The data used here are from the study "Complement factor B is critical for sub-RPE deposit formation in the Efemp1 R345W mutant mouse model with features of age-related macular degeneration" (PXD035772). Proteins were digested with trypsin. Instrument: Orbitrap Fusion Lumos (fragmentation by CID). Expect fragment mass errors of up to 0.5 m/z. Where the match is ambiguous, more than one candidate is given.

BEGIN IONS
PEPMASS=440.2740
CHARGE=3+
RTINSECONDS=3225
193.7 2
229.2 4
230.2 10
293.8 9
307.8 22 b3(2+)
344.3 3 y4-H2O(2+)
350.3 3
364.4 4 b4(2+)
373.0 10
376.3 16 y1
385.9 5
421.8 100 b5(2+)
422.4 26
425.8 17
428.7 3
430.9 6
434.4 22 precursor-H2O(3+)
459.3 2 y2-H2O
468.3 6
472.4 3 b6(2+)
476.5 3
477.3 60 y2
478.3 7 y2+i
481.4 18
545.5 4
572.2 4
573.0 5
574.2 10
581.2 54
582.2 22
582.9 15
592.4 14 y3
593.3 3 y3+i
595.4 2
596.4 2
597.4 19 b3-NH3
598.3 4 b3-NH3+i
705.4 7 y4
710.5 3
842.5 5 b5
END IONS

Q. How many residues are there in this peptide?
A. Length: 7 residues.

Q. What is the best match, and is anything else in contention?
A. {"[TMT6plex]-DLRIDTK[TMT6plex]": "99%"}